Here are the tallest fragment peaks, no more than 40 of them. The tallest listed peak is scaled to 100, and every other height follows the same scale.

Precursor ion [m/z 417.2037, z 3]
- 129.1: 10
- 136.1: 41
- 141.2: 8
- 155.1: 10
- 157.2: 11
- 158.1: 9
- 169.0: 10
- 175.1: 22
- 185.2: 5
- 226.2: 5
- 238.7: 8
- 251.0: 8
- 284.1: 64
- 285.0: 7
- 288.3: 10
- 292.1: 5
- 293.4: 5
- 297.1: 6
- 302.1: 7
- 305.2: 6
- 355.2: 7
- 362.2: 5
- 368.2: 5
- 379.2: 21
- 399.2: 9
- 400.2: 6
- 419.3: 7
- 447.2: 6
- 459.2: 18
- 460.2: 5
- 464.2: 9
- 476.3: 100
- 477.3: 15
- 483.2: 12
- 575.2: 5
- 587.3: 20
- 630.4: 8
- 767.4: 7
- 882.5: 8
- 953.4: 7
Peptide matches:
1. AGAPADYQPGFR (confidence 0.99)
Modifications: none | Chemical formula: C56H80N16O17 | Cleavages seen: 7 of 11 | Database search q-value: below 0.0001 | Source protein: Small ribosomal subunit protein eS10y (RPS10B, Q9FFS8) | Taxon: Arabidopsis thaliana | Precursor neutral mass: 1248.589 Da
Annotation: y1 175.1, y3 379.2, y4 476.3, y4++ 238.7, y6 767.4, y7 882.5, y8 953.4, b2 129.1, b4 297.1, b5 368.2, b6 483.2, y1-H2O 157.2, y2-NH3 305.2, y3-NH3 362.2, y4-NH3 459.2, y5-NH3 587.3, Y immonium 136.1, y4-NH3 iso1 460.2

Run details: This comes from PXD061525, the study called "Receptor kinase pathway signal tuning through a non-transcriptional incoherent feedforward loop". Biological source: Arabidopsis thaliana. Sample conditions: treatment: CLE45 peptide; material: roots; dose: 20 nM; time: 3 h treatment; extract: anti-GFP immunoprecipitate, gel lane 15-250 kDa. The proteins were cleaved with trypsin. Tandem mass spectra were obtained on Orbitrap Fusion. The fragment scans are low resolution (about ±0.5 m/z).